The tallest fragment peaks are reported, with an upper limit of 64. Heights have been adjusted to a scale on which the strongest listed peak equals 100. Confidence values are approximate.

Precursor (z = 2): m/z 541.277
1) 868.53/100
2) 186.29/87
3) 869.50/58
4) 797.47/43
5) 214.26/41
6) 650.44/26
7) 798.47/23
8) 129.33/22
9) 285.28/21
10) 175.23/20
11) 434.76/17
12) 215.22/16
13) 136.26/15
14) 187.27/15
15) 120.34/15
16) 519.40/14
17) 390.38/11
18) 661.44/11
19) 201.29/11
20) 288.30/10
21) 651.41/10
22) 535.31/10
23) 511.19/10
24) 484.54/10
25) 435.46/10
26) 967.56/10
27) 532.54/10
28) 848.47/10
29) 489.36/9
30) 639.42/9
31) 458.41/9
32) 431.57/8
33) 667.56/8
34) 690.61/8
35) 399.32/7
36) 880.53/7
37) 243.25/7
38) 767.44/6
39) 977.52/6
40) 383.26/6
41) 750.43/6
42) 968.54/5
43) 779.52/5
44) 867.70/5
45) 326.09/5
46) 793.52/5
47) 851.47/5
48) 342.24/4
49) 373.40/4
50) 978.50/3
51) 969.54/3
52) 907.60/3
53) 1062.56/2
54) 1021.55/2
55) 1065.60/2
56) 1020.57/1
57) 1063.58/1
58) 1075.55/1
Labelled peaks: 175.23: y1 +R | 390.38: y3 +SK | 519.40: y4 +E | 650.44: y5 +M | 797.47: y6 +F | 399.32: y6^2+ | 868.53: y7 +A | 434.76: y7^2+ | 967.56: y8 +V | 484.54: y8^2+ | 214.26: b2 +NV | 285.28: b3 +A | 907.60: b8 | 373.40: y3-NH3 | 851.47: y7-NH3 | 186.29: a2 | 532.54: p-H2O^2+ | 120.34: F immonium | 651.41: y5 13C | 798.47: y6 13C | 869.50: y7 13C | 968.54: y8 13C
Likeliest peptide: NVAFMESKR
Confidence: near certain
Close rivals: none
Elemental formula: C46H76N14O14S; Theoretical neutral mass: 1080.5386 Da; Explained intensity: 67%; Backbone bonds with an ion: 7 of 8; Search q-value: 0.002; Source protein: Supervillin (Svil, Q8K4L3); Precursor neutral mass: 1080.539 Da

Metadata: Sampled organism(s): Mus musculus. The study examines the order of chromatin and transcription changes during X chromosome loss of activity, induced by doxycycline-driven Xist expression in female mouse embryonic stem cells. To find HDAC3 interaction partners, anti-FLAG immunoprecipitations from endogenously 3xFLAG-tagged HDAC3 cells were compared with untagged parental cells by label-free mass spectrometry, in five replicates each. Sample details: strain: TX1072 female embryonic stem cell line or derived clone; material: embryonic stem cell nuclear extract; extract: anti-FLAG immunoprecipitation, on-bead digest. Protease: trypsin. For these measurements the instrument was Orbitrap Fusion and fragmentation was done by HCD. MS2 resolution: low (0.5 m/z tolerance).